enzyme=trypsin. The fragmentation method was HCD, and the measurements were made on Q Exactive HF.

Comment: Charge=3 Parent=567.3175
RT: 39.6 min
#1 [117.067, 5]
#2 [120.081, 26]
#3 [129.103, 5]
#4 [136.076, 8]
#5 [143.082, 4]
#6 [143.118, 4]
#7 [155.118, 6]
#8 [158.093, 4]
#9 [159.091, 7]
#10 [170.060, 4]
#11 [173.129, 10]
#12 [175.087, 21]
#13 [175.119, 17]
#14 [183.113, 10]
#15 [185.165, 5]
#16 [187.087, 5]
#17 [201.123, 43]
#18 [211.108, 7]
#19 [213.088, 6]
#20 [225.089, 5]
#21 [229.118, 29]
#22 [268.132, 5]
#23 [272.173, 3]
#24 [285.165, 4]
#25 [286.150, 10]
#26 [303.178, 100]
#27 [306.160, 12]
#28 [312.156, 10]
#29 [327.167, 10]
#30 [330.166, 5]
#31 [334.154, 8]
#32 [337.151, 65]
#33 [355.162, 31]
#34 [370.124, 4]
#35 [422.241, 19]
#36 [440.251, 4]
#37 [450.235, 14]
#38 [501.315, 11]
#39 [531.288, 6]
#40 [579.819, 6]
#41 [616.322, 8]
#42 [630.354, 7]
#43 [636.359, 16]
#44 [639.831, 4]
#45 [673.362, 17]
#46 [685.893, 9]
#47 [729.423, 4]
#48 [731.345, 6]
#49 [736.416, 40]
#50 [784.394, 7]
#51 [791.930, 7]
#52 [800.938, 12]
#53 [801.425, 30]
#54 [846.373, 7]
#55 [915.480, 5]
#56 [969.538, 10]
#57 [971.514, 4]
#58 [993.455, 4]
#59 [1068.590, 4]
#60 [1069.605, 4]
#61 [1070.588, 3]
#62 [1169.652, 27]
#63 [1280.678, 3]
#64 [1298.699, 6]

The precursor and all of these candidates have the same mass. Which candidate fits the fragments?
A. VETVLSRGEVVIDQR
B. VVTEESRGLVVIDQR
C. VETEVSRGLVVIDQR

VETVLSRGEVVIDQR (A). Counting the matched b and y ions gives 16 for A, 11 for B and 14 for C.

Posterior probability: 0.99
Peak assignments: {"y_1-NH3": 158.093, "y_1": 175.119, "a_2": 201.123, "b_2-H2O": 211.108, "b_2": 229.118, "y_2-H2O": 285.165, "y_2-NH3": 286.150, "y_2": 303.178, "b_3-H2O": 312.156, "b_3": 330.166, "y_4": 531.288, "y_10++": 579.819, "y_5": 630.354, "y_11++": 636.359, "y_12++": 685.893, "y_6": 729.423, "y_13++": 736.416, "y_14-H2O++": 791.930, "y_14++": 800.938, "y_8": 915.480, "b_9": 971.514, "b_10": 1070.588, "b_11": 1169.652}